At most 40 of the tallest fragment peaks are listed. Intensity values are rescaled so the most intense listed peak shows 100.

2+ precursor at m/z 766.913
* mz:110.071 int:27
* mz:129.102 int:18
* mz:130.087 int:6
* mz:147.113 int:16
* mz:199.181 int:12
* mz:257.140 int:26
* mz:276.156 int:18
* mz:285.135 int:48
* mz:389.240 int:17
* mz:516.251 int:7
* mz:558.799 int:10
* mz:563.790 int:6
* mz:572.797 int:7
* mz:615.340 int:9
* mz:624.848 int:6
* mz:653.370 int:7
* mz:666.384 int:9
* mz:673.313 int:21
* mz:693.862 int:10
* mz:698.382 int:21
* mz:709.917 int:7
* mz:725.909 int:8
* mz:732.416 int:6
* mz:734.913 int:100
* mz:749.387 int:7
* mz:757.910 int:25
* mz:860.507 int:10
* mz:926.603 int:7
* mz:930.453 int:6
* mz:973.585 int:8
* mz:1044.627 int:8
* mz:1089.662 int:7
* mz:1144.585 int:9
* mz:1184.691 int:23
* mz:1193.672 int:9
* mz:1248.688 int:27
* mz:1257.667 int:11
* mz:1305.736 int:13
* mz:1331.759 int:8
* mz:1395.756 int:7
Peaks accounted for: y1+ +K (147.113) | y2+ +E (276.156) | y3+ +I (389.240) | y6+ +ETI (732.416) | y7+ +K (860.507) | y9+ +AI (1044.627) | y11+ +GM[Oxidation] (1248.688) | y11++ (624.848) | y12+ +F (1395.756) | y12++ (698.382) | b2+ +HF (285.135) | b6+ (673.313) | b8+ +KE (930.453) | b9++ +T (516.251) | b10+ +I (1144.585) | b10++ (572.797) | b11+ +I (1257.667) | b12++ +E (693.862) | y1-H2O+ (129.102) | y1-NH3+ (130.087) | y11-CH4SO+ (1184.691) | y12-CH4SO+ (1331.759) | y12-CH4SO++ (666.384) | b10-H2O++ (563.790) | b11-CH4SO+ (1193.672) | a2+ (257.140) | p-CH4SO++ (734.913) | p-H2O++ (757.910) | H immonium (110.071)
Best candidate: HFGM[Oxidation]AIKETIIEK (very high, 99%)
Calculated mass: 1531.8069 Da | Backbone bonds with an ion: 10 of 12 | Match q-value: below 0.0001 | From protein: 3-dehydroquinate synthase (aroB', Q6M1B0) | Order not shown by the fragments: G3-M4, A5-I6

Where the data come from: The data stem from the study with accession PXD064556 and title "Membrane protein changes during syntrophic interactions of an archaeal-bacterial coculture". The study's record names Nitratidesulfovibrio vulgaris str. Hildenborough and Methanococcus maripaludis S2. Sample conditions: treatment: monoculture; material: whole cells; medium: CCMA medium, anaerobic, 37 °C; time: stationary phase. Digestion protease: trypsin. Tandem mass spectra were obtained on Orbitrap Exploris 480 by means of HCD fragmentation.